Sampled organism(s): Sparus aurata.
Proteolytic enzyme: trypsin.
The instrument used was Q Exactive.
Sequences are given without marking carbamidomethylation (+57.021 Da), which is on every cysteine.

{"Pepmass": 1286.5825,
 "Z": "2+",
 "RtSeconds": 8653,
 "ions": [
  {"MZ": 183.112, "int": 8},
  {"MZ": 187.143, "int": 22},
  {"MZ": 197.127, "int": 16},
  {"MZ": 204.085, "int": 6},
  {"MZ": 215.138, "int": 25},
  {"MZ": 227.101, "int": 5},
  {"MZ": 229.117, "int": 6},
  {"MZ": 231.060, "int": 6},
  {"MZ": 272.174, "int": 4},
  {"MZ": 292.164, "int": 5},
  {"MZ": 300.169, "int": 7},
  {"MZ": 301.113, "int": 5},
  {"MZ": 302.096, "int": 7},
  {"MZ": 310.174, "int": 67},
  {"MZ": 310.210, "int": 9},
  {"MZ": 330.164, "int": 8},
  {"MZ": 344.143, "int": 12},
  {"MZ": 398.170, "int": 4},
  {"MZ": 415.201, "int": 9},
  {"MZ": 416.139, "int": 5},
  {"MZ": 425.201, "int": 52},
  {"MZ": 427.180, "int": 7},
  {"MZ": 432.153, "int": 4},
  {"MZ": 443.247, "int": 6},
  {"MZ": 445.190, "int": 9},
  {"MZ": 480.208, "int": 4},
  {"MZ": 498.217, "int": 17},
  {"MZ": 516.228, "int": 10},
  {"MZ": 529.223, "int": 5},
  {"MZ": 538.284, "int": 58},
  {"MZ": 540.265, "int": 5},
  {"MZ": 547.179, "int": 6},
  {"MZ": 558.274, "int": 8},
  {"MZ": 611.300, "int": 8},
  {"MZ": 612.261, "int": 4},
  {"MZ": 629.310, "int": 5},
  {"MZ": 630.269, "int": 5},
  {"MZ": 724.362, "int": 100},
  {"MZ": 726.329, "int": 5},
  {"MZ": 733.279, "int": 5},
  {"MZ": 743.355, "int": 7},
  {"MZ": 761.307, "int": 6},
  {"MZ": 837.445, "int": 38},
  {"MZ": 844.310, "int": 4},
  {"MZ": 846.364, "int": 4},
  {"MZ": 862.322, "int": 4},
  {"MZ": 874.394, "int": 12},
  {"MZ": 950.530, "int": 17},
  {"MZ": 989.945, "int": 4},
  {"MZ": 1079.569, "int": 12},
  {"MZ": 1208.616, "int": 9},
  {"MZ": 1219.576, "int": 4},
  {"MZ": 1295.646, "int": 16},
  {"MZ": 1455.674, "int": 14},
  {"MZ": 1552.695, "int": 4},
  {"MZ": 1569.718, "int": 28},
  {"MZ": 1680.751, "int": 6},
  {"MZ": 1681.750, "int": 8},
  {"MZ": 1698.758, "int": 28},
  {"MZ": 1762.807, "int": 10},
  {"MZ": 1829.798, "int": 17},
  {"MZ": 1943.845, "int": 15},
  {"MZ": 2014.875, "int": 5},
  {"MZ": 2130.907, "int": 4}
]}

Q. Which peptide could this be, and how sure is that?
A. ITLDDANMENCSEELLWLDYK
Assignment confidence: 99%
Next best: none found

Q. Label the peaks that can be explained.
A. 187.143 is a2, 197.127 is b2-H2O, 215.138 is b2, 229.117 is int LD, 231.060 is int DD, 272.174 is int LW-CO, 292.164 is y2-H2O, 300.169 is int LW, 301.113 is int DAN, 302.096 is int DDA, 310.174 is y2, 310.210 is b3-H2O, 330.164 is int TLD, 344.143 is int LDD, 416.139 is int DDAN, 425.201 is y3, 432.153 is int DANM, 443.247 is b4, 445.190 is int TLDD, 538.284 is y4, 540.265 is b5-H2O, 558.274 is b5, 611.300 is b6-H2O, 629.310 is b6, 724.362 is y5, 726.329 is b7-NH3, 743.355 is b7, 837.445 is y6, 874.394 is b8, 950.530 is y7, 1079.569 is y8, 1208.616 is y9, 1295.646 is y10, 1455.674 is y11, 1552.695 is y12-NH3, 1569.718 is y12, 1680.751 is y13-H2O, 1681.750 is y13-H2O iso1, 1698.758 is y13, 1829.798 is y14, 1943.845 is y15, 2014.875 is y16, 2130.907 is b18-NH3

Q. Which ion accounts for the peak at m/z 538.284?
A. Identity of m/z 538.284: y4 - the last 4 residues (LDYK), charge 1+.

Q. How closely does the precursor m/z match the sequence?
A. Error in ppm: -0.2 (calculated m/z 1286.5827).

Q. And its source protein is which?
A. Pyruvate kinase (PKM, A0A671VPU6), residues 207 to 227 (other genes whose proteins hold it: 1).